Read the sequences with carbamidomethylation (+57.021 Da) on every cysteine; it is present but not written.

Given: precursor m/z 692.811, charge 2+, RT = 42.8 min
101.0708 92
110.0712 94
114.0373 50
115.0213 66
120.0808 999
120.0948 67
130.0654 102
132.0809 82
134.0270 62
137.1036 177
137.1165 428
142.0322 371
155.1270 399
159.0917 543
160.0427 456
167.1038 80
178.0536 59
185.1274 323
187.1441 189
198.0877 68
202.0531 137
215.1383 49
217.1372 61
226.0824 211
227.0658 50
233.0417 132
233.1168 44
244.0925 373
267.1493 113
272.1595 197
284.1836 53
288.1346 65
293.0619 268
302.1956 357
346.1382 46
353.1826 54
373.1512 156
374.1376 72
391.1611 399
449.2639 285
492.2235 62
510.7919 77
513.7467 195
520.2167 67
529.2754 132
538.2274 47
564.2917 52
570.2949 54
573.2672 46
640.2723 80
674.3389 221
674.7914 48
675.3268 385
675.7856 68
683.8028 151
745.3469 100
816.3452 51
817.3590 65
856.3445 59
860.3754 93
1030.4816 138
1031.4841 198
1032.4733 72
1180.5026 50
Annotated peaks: W immonium 159.0917 | y(1) 185.1274 | y(8)++ 513.7467 | prec-H2O++ 683.8028 | y(4) 529.2754 | y(6) 745.3469 | y(7) 860.3754 | b(5) 640.2723 | b(7) 856.3445
Putative peptide: WGDR[Label:13C(6)15N(4)]DSEGTWR[Label:13C(6)15N(4)]
How sure: 0.60
Other possibilities: none of these (confidence 0.40)

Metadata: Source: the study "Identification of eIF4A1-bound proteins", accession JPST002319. Sampled organism(s): Homo sapiens. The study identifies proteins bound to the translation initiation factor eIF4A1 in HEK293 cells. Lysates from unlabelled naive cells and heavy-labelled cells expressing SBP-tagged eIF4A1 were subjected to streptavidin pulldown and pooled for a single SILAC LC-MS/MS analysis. Sample details: strain: HEK293; material: cells; extract: streptavidin pulldown; silac mix: light naive cells vs heavy SBP-tagged eIF4A1-expressing cells. Enzymatic digestion was performed using trypsin. The experiment used Q Exactive as its mass spectrometer.